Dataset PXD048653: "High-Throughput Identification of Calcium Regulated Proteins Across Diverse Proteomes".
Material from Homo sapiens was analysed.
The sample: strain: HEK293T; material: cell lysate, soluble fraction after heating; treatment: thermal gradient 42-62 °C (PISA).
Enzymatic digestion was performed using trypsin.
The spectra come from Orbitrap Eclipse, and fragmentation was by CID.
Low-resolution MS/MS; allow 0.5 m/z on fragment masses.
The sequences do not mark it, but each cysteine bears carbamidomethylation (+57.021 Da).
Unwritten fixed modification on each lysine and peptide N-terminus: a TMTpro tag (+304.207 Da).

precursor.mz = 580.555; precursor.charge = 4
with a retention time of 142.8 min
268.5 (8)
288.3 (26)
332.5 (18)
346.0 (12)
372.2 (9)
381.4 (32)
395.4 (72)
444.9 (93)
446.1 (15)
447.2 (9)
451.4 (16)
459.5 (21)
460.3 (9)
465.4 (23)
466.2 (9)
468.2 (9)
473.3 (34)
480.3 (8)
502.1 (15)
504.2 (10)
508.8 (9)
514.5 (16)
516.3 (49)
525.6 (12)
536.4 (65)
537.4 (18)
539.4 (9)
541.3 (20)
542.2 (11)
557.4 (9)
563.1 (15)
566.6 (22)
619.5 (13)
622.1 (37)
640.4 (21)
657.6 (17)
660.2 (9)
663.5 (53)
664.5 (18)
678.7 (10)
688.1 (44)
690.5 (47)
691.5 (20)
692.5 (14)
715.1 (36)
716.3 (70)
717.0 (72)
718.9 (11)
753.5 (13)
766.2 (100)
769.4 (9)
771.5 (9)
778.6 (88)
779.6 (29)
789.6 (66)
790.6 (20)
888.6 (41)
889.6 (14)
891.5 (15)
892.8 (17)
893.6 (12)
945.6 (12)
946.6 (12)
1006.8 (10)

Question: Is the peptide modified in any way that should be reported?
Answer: None to report.

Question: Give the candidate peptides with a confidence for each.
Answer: CAPGVVGPAEADIDFDIIR (very high, 99%)

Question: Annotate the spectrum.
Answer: y2 (288.3), y4 (516.3), y5 (663.5), y5^2 (332.5), y6 (778.6), y7 (891.5), y8 (1006.8), y9^2 (539.4), y12^2 (688.1), y13^2 (716.3), y14^2 (766.2), y17^2 (892.8), b1 (465.4), b2 (536.4), b4 (690.5), b5 (789.6), b6 (888.6), b7 (945.6), b9^2 (557.4), b10^2 (622.1), b11^2 (657.6), b12^2 (715.1), b13^2 or b5-H2O (771.5), b1+i (466.2), b2+i (537.4), y5+i (664.5), b4+i (691.5), y6+i (779.6), b5+i (790.6), b6+i (889.6)

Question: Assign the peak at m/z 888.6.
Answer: Ion b6 is the peak at m/z 888.6: the first 6 residues (CAPGVV), charge 1+.